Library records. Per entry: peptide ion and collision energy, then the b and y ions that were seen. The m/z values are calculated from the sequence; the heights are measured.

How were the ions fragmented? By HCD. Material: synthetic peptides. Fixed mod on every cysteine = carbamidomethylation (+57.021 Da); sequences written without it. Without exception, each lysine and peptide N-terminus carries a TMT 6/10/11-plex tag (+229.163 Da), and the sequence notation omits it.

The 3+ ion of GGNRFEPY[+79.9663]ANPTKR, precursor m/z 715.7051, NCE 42
175.119	68	y1
266.692	6	y2 2+
287.192	9	b1
307.682	56	b4 2+
344.213	7	b2
365.742	25	y4 2+
381.216	10	b5 2+
422.764	4	y5 2+
445.738	100	b6 2+
458.256	14	b3
494.264	6	b7 2+
532.377	7	y2
614.357	11	b4
615.779	4	b8 2+
628.323	24	y8 2+
708.319	14	b10 2+
730.477	19	y4
761.426	5	b5
844.520	5	y5
890.468	18	b6
915.557	5	y6
985.998	8	b13 2+
1255.640	15	y8

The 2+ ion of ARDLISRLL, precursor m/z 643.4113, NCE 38
132.102	8	y1
245.186	11	y2
301.207	7	b1
343.213	4	b4 2+
399.755	6	b5 2+
401.287	6	y3
443.271	5	b6 2+
457.308	17	b2
488.319	9	y4
493.311	4	y8 2+
521.322	100	b7 2+
572.335	43	b3
577.864	37	b8 2+
601.403	15	y5
685.419	3	b4
714.487	58	y6
798.503	7	b5
829.514	19	y7
885.536	7	b6

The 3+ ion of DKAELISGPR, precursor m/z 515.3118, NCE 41
175.119	21	y1
272.172	7	y2
329.193	9	y3
345.197	22	b1
351.731	7	b2 2+
387.250	10	b3 2+
416.225	17	y4
451.771	100	b4 2+
508.313	63	b5 2+
529.309	12	y5
564.855	20	b6 2+
600.369	25	y9 2+
608.371	12	b7 2+
636.882	14	b8 2+
642.393	19	y6
771.436	8	y7
842.473	14	y8
902.535	7	b4
1015.619	7	b5